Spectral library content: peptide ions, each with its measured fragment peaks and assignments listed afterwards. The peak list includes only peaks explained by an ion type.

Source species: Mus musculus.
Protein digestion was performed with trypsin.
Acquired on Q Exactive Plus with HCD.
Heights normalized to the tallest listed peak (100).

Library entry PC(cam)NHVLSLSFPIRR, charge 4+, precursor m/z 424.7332
120.081: 37 Imm-F
173.128: 27 internal-LS-CO
175.119: 39 y1
201.123: 18 internal-LS
224.113: 6 internal-NH-CO
230.095: 5 a2
252.109: 5 internal-NH
255.100: 29 b4(2+)
258.091: 10 b2
262.669: 7 y4-NH3(2+)
270.145: 6 internal-SLS-H2O
271.182: 15 y4(2+)
275.080: 4 internal-C(cam)N
288.155: 5 internal-SLS
304.635: 9 b5(2+)
344.717: 7 y5(2+)
372.133: 19 b3
388.232: 14 y6(2+)
412.141: 6 internal-C(cam)NH
442.268: 5 y11(3+)
444.775: 14 y7(2+)
481.197: 37 a4
488.290: 77 y8(2+)
492.164: 9 b4-NH3
509.192: 65 b4
524.330: 31 y4-NH3
533.623: 6 y13(3+)
535.830: 9 y9-H2O(2+)
541.358: 19 y4
544.832: 100 y9(2+)
580.269: 5 a5
594.367: 25 y10(2+)
608.260: 9 b5
662.898: 7 y11(2+)
671.397: 9 y5-NH3
758.431: 21 y6-NH3
775.459: 9 y6
871.519: 5 y7-NH3
958.549: 9 y8-NH3
Reliability: 0.99

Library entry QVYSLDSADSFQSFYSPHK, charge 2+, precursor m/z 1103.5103
183.113: 44 internal-SL-H2O
200.139: 93 a2
201.123: 17 internal-SL
210.123: 28 b2-H2O
223.107: 19 internal-YS-CO
228.134: 72 b2
233.092: 20 internal-YS-H2O
235.120: 38 internal-PH
251.103: 18 internal-YS
266.160: 20 y2-H2O
284.172: 45 y2
316.150: 20 internal-SLD
363.211: 18 y3-H2O
373.188: 17 b3-H2O
374.172: 15 b3-NH3
381.224: 85 y3
391.197: 30 b3
450.246: 23 y4-H2O
460.217: 28 b4-H2O
461.203: 24 b4-NH3
468.256: 49 y4
478.236: 13 b4
479.213: 25 internal-YSLD
631.319: 33 y5
688.334: 20 b6-H2O
778.387: 24 y6
865.417: 59 y7
976.454: 22 y8-NH3
993.467: 27 y8
1094.504: 41 parent-H2O(2+)
1140.560: 27 y9
1227.582: 55 y10
1342.606: 65 y11
1413.636: 44 y12
1482.651: 14 y13-H2O
1500.675: 79 y13
1597.690: 13 y14-H2O
1615.706: 100 y14
1728.782: 40 y15
1815.824: 50 y16
1978.893: 44 y17
Reliability: 0.99

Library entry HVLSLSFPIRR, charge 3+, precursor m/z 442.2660
110.071: 100 Imm-H
112.087: 5 Imm-R-NH3
120.081: 70 Imm-F
158.092: 4 y1-NH3
173.128: 15 internal-LS-CO
175.119: 42 y1
183.113: 7 internal-LS-H2O
185.164: 16 internal-VL-CO
201.123: 13 internal-LS
209.139: 55 a2
213.159: 7 internal-VL
237.134: 24 b2
271.182: 9 y4(2+)
332.206: 7 b3-H2O
419.241: 5 b4-H2O
444.773: 4 y7(2+)
488.290: 17 y8(2+)
524.330: 14 y4-NH3
535.825: 6 y9-H2O(2+)
541.358: 10 y4
544.831: 73 y9(2+)
594.364: 36 y10(2+)
619.357: 5 b6-H2O
671.401: 6 y5-NH3
758.429: 11 y6-NH3
775.453: 4 y6
871.518: 4 y7-NH3
958.542: 5 y8-NH3
Reliability: 0.99

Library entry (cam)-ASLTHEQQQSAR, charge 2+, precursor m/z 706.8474
101.071: 56 a1
110.071: 31 Imm-H
175.119: 27 y1
188.103: 15 a2
198.087: 56 b2-H2O
215.139: 5 internal-LT
216.098: 50 b2
239.114: 17 internal-TH
246.156: 5 y2
267.111: 5 internal-HE
302.170: 5 internal-SLT
311.171: 38 b3-H2O
329.182: 4 b3
333.186: 19 y3
368.157: 5 internal-THE
412.220: 15 b4-H2O
430.230: 18 b4
461.244: 24 y4
492.236: 89 y8(2+)
533.756: 5 y9-H2O(2+)
534.252: 5 y9-H2O(2+) 13C
539.296: 5 a5
542.761: 43 y9(2+)
549.278: 9 b5-H2O
567.289: 12 b5
589.304: 22 y5
599.301: 24 y10(2+)
633.815: 10 y11-H2O(2+)
642.816: 29 y11(2+)
696.334: 18 b6
697.841: 33 parent-H2O(2+)
698.340: 41 parent-NH3(2+)
700.342: 6 y6-NH3
717.362: 61 y6
824.389: 6 b7
828.403: 8 y7-H2O
846.406: 99 y7
966.440: 5 y8-NH3
983.463: 100 y8
1066.503: 4 y9-H2O
1067.482: 4 y9-NH3
1084.510: 80 y9
1197.588: 26 y10
1284.633: 11 y11
Reliability: 0.85

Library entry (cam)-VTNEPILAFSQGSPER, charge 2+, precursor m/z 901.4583
129.102: 52 a1
175.119: 12 y1
183.149: 8 internal-PI-CO
185.128: 8 internal-LA
211.144: 6 internal-PI
216.097: 7 internal-TN
226.081: 6 internal-NE-H2O
227.102: 7 internal-EP
230.150: 10 a2
240.134: 11 b2-H2O
244.092: 10 internal-NE
258.144: 16 b2
324.228: 4 internal-PIL
341.145: 5 internal-NEP
345.139: 7 internal-TNE
354.177: 16 b3-H2O
372.189: 8 b3
401.215: 10 y3
445.209: 4 y8-H2O(2+)
501.230: 28 b4
545.264: 7 y5
598.281: 4 b5
673.327: 7 y6
711.369: 4 b6
760.355: 14 y7
907.425: 28 y8
978.463: 32 y9
1042.555: 7 b9
1091.544: 24 y10
1204.631: 7 y11
1284.646: 4 y12-NH3
1301.684: 100 y12
1430.726: 11 y13
1544.772: 22 y14
1645.816: 6 y15
Reliability: 0.85